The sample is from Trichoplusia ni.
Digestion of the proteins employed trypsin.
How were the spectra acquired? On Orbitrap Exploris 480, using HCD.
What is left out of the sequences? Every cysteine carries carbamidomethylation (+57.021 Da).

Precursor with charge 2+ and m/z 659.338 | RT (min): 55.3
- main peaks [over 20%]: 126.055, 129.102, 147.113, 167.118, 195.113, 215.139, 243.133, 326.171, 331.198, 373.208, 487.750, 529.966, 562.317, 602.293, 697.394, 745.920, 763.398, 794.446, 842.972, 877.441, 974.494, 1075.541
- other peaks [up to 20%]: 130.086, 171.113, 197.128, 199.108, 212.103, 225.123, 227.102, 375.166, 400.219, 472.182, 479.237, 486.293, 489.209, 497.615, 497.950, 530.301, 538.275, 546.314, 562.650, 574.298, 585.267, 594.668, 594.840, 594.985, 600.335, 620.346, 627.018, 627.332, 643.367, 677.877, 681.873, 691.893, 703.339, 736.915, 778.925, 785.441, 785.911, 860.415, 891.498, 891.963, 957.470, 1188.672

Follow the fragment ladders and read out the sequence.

At charge 2+, a precursor m/z of 659.338 gives a neutral mass of 1316.661 Da.

y-ion ladder, read starting at the C-terminus, from H2O plus a proton (19.018):
y1 147.113: +128.095 = K
y3 373.208: +226.095 = a gap consistent with E + P
y4 486.293: +113.085 = L/I
y5 600.335: +114.042 = N
y6 763.398: +163.063 = Y
y7 877.441: +114.043 = N
y8 974.494: +97.053 = P
y9 1075.541: +101.047 = T
The whole peptide (MH+) lies 242.13 above the last y ion, matching a gap consistent with E + L/I, or K + N

Result: [gap 242.13]TPNYNL[gap 226.095]K, incomplete where a mass is shown. Leu and Ile weigh the same, so both are written L.

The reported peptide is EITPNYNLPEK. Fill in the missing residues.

242.13: EI, 242.127 by calculation
226.095: PE, 226.095 by calculation
Whole peptide: calculated 1316.661 Da, measured 1316.661.

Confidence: 99%
Interpreted peaks: 129.102: y1-H2O; 130.086: y1-NH3; 147.113: y1; 171.113: TP-CO internal; 199.108: TP internal; 212.103: PN internal; 215.139: a2; 225.123: b2-H2O; 227.102: PE internal; 243.133: b2; 326.171: b3-H2O; 373.208: y3; 375.166: PNY internal; 479.237: y8-NH3^2; 486.293: y4; 487.750: y8^2; 489.209: PNYN internal; 538.275: y9^2; 600.335: y5; 602.293: PNYNL internal; 763.398: y6; 860.415: y7-NH3; 877.441: y7; 957.470: y8-NH3; 974.494: y8; 1075.541: y9